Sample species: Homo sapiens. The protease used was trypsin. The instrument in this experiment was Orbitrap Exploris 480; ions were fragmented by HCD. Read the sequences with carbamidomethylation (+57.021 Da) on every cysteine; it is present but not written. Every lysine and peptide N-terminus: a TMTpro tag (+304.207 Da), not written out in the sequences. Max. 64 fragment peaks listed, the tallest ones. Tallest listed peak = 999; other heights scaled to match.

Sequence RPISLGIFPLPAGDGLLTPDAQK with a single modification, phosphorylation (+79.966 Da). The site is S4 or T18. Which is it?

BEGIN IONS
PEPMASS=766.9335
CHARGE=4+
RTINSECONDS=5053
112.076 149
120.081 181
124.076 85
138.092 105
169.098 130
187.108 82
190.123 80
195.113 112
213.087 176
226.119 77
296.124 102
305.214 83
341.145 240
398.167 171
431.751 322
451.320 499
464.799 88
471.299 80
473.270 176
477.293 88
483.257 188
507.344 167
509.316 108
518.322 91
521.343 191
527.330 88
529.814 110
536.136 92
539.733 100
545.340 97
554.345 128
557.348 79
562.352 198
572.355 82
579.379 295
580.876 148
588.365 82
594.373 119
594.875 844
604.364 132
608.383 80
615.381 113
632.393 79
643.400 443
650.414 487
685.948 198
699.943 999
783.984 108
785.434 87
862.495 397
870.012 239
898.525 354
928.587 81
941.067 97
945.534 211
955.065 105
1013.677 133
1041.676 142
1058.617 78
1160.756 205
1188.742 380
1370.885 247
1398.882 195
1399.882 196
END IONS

The ion evidence from b(8)++ at 594.875, b(9)++ at 643.400 and b(10)++ at 699.943 matches a modified T18 and not a modification on S4. It sits on T18: RPISLGIFPLPAGDGLLT[Phospho]PDAQK.

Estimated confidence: 99%
Explained peaks: 120.081 -> imm. F; 169.098 -> PA internal; 213.087 -> PD internal; 226.119 -> PAG internal; 305.214 -> intact tag; 341.145 -> PAGD internal; 398.167 -> PAGDG internal; 431.751 -> y(5)++; 451.320 -> y(1)+; 464.799 -> b(6)++; 471.299 -> IFPL internal; 473.270 -> y(6)-H3PO4++; 521.343 -> b(7)++; 529.814 -> y(7)-H3PO4++; 562.352 -> y(2)-NH3+; 579.379 -> y(2)+; 594.875 -> b(8)++; 643.400 -> b(9)++; 650.414 -> y(3)+; 699.943 -> b(10)++; 783.984 -> b(12)++; 862.495 -> y(5)+; 870.012 -> b(14)++; 898.525 -> b(15)++; 928.587 -> b(6)+; 945.534 -> y(6)-H3PO4+; 955.065 -> b(16)++; 1013.677 -> a(7)+; 1041.676 -> b(7)+; 1058.617 -> y(7)-H3PO4+; 1188.742 -> b(8)+; 1370.885 -> a(10)+; 1398.882 -> b(10)+; 1399.882 -> b(10)+ iso1